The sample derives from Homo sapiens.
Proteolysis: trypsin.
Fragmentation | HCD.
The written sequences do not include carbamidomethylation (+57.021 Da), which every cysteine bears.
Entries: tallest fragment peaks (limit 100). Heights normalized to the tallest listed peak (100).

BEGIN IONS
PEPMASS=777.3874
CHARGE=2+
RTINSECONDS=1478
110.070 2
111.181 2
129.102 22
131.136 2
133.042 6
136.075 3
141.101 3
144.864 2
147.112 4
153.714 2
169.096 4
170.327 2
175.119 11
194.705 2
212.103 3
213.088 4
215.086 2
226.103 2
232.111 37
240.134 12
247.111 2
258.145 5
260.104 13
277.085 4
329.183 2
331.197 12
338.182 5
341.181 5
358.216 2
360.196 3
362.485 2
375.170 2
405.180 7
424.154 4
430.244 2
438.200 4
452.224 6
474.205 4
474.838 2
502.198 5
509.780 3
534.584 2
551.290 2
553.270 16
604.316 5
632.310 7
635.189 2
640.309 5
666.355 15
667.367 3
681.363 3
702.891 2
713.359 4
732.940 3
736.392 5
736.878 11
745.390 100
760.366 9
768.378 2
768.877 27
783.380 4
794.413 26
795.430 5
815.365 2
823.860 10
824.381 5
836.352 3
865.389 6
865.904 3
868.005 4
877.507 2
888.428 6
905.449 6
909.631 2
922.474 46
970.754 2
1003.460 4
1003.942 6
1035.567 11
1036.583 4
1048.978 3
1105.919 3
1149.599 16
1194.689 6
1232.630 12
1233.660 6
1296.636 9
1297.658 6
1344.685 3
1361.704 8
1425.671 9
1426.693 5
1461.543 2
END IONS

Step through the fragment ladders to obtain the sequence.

The uncharged mass of the precursor at m/z 777.3874 (2+) is 1552.760 Da.

y series, C-terminal residue first, counted from water plus a proton (19.018):
y1 175.119: +156.101 = R
y2 338.182: +163.063 = Y
y3 452.224: +114.042 = N
y4 553.270: +101.046 = T
y5 666.355: +113.085 = L/I
y6 794.413: +128.058 = Q
y7 922.474: +128.061 = Q
y8 1035.567: +113.093 = L/I
y9 1149.599: +114.032 = N
y10 1296.636: +147.037 = M(+15.99)
y11 1425.671: +129.035 = E
From the last y ion up to MH+: 128.10 = K

b ions in order from the N-terminus, measured from a proton (1.007):
b2 258.145: +257.138 = a mass that would fit E + K, or R + T
b3 405.180: +147.035 = M(+15.99)
b5 632.310: +227.130 = a mass that would fit A + R, or L/I + N, or Q + V
b6 760.366: +128.056 = Q
b7 888.428: +128.062 = Q

The matching peptide is KEM(+15.99)NIQQLTNYR; 1552.767 Da is its calculated mass. The masses do not tell L from I, so that choice is not read from the ladders.

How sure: 0.99
Explained peaks: 136.075: Y immonium, 175.119: y(1), 240.134: b(2)-H2O, 258.145: b(2), 329.183: LTN internal, 338.182: y(2), 341.181: b(3)-CH4SO, 375.170: M(+15.99)NI internal, 405.180: b(3), 452.224: y(3), 502.198: b(4)-NH3, 553.270: y(4), 604.316: a(5), 632.310: b(5), 640.309: y(10)-NH3^2, 666.355: y(5), 745.390: parent-CH4SO^2, 760.366: b(6), 768.378: parent-H2O^2, 768.877: parent-NH3^2, 794.413: y(6), 888.428: b(7), 905.449: y(7)-NH3, 922.474: y(7), 1035.567: y(8), 1149.599: y(9), 1232.630: y(10)-CH4SO, 1296.636: y(10), 1425.671: y(11)